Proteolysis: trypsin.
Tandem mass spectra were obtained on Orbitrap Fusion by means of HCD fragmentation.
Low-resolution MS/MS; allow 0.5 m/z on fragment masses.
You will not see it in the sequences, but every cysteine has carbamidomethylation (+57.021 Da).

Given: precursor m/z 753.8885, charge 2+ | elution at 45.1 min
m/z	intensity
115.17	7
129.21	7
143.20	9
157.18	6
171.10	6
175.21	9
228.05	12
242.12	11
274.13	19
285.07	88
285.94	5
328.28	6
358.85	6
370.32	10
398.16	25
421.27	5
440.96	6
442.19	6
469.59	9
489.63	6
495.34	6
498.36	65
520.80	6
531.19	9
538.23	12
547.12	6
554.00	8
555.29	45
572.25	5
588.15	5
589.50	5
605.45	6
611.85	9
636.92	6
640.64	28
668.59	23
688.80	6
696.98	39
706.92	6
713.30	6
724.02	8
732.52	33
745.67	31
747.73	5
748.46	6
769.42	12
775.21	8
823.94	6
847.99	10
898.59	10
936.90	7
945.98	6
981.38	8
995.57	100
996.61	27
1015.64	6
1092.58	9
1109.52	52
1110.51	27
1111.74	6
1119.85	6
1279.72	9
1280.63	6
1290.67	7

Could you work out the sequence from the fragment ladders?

Neutral mass 1505.762 Da (precursor m/z 753.8885, 2+).

The y series is read from the C-terminus and starts from water plus a proton (19.018):
y1 175.21: +156.19 = R
y2 274.13: +98.92 = V
y4 531.19: +257.06 = perhaps A + W, or C(+57.02) + P, or E + K/Q, or R + T (order unknown)
y5 668.59: +137.40 = H
y6 769.42: +100.83 = T
y7 898.59: +129.17 = E
y8 995.57: +96.98 = P
y9 1109.52: +113.95 = N
y11 1279.72: +170.20 = perhaps A + V, or G + L/I (order unknown)
From the final y ion to the full peptide (MH+): 227.05 = perhaps A + R, or K/Q + V, or L/I + N (order unknown)

The b ions, taken from the N-terminus, build up from a proton (1.007):
b(n) 115.17: +114.16 = perhaps N, or G + G
b(n) 228.05: +112.88 = L/I
b(n) 285.07: +57.02 = G
b(n) 398.16: +113.09 = L/I

What the steps support is [114.16]LGLNPETH[257.06]VR; they leave the rest open. L stands for leucine or isoleucine, which have the same mass.

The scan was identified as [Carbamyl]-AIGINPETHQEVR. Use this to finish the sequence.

- [Carbamyl]-A: calculated 114.043, observed 114.16
- QE: calculated 257.101, observed 257.06
Peptide mass: 1505.759 Da (calculated).

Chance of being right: 85%
Matched peaks: 175.21 is y1 +R, 274.13 is y2 +V, 531.19 is y4 +QE, 668.59 is y5 +H, 769.42 is y6 +T, 898.59 is y7 +E, 995.57 is y8 +P, 498.36 is y8²⁺, 1109.52 is y9 +N, 555.29 is y9²⁺, 611.85 is y10²⁺ +I, 1279.72 is y11 +G, 640.64 is y11²⁺, 696.98 is y12²⁺ +I, 115.17 is b1 +[Carbamyl]-A, 228.05 is b2 +I, 285.07 is b3 +G, 398.16 is b4 +I, 157.18 is y1-H2O, 1092.58 is y9-NH3, 495.34 is b5-NH3, 370.32 is a4, 996.61 is y8 13C, 1110.51 is y9 13C, 1280.63 is y11 13C